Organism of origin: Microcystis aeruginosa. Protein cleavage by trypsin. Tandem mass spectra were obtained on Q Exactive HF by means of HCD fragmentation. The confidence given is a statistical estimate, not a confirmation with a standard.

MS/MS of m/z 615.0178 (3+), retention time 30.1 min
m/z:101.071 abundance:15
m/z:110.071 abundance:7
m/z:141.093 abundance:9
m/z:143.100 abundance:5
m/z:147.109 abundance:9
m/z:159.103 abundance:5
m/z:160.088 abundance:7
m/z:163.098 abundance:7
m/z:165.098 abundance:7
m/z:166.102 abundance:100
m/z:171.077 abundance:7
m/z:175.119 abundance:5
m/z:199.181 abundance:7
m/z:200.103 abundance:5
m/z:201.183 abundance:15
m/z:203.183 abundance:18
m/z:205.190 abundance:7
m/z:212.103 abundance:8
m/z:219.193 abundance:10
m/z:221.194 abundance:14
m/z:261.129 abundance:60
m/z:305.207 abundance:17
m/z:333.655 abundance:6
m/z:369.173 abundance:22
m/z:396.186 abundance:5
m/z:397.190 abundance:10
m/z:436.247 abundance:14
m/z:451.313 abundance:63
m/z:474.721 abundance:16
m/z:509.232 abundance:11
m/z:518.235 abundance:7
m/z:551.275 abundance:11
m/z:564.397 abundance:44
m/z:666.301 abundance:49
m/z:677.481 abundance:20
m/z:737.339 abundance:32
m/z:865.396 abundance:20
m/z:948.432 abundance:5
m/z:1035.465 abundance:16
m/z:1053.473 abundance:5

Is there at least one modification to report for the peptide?
Yes - an iTRAQ 8-plex tag on the N-terminus and an iTRAQ 8-plex tag on K11.

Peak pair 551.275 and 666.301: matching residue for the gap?
The distance between the peaks is 115.026, which fits the residue mass of aspartate (D), 115.027.

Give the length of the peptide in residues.
Peptide length = 11 residues.

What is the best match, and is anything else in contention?
[iTRAQ8plex]-MDDAQTSLLLK[iTRAQ8plex] [0.99]

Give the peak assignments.
imm(Q) at 101.07 | int AQ at 200.10 | whole tag at 305.21 | b1 at 436.25 | y1 at 451.31 | b2 at 551.28 | y2 at 564.40 | b3 at 666.30 | y3 at 677.48 | b4 at 737.34 | b5 at 865.40 | b6-H2O at 948.43 | b7-H2O at 1035.47 | b7 at 1053.47

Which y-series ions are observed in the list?
y1, y2 and y3.